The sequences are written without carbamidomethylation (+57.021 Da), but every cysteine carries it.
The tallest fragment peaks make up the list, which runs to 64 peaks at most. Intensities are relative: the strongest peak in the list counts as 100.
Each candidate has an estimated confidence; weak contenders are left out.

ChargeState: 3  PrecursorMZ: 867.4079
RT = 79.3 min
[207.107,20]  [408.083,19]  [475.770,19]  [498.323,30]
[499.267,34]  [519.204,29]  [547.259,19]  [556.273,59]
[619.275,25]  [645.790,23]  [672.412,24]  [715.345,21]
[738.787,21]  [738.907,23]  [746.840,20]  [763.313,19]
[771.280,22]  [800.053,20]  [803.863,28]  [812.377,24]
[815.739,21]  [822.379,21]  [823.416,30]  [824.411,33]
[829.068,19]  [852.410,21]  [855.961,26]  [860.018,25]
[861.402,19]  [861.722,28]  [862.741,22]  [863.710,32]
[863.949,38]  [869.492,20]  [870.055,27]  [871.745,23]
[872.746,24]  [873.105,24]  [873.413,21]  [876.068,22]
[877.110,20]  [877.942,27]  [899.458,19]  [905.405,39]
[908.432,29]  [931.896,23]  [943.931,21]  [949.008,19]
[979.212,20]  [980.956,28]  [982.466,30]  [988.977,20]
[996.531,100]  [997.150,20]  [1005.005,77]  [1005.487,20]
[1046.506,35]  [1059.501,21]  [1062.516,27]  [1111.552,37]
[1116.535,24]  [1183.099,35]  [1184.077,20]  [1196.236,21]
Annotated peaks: 715.35 is y6, 899.46 is y8, 996.53 is y9, 1111.55 is y10, 556.27 is y10(2+), 829.07 is y21(3+), 823.42 is b7, 547.26 is b9-NH3(2+), 861.40 is prec-H2O(3+), 861.72 is prec-NH3(3+)
Likeliest peptide: DMQHLVVWTSEYDPLANNPGWK, about even, 60%
Measured neutral mass: 2599.202 Da

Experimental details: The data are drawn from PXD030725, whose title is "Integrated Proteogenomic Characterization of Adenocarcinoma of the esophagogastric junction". The sample was obtained from Homo sapiens. The sample: material: esophagogastric junction tissue. The protease used was trypsin. MS used: autoflex.